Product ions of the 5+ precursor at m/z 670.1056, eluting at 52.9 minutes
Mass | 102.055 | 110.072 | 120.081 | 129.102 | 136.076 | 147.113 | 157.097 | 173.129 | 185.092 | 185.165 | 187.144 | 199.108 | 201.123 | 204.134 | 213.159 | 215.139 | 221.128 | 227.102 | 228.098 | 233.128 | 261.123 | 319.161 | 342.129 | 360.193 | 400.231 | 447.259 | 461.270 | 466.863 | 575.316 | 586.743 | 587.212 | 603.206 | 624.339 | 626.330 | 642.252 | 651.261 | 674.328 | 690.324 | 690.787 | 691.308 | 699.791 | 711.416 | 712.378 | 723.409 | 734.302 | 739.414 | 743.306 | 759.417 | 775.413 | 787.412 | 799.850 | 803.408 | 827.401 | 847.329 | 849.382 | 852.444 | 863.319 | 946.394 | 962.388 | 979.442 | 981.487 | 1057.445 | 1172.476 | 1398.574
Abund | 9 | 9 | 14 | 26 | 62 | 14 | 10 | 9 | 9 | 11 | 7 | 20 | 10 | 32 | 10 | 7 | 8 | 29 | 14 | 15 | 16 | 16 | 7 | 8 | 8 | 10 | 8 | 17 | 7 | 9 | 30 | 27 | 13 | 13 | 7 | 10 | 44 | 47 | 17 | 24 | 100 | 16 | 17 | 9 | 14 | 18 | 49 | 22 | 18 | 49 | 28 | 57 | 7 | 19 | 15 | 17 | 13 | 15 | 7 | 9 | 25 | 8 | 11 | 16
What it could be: {"RMLESGLPEM[Oxidation]NDPYVLSPEDDDDHQKDGK": "about even, 60%", "RM[Oxidation]LESGLPEMNDPYVLSPEDDDDHQKDGK": "about even, 40%"}
Source protein: Zinc finger protein 384 (ZNF384, Q8TF68)
Observed mass: 3345.492 Da
Peak identities under the best match:
147.113	y1
204.134	y2
319.161	y3
447.259	y4
575.316	y5
712.378	y6
827.401	y7
1057.445	y9
1172.476	y10
586.743	y10++
651.261	y11++
1398.574	y12
699.791	y12++
466.863	y12+++
743.306	y13++
799.850	y14++
849.382	y15++
979.442	y17++
674.328	b6
787.412	b7
129.102	y1-H2O
690.787	y12-H2O++
734.302	y13-H2O++
759.417	a7
157.097	int(SP-CO)
173.129	int(LS-CO)
185.092	int(SP)
185.165	int(VL-CO)
199.108	int(PE-CO)
201.123	int(LS)
213.159	int(VL)
227.102	int(PE)
233.128	int(PY-CO)
261.123	int(PY)
342.129	int(PED)
360.193	int(PYV)
603.206	int(PEM[Oxidation]ND)
102.055	imm E
110.072	imm H
136.076	imm Y

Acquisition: The biological material was derived from Homo sapiens. Protein digestion was performed with trypsin. MS instrument: Q Exactive | fragmentation: HCD.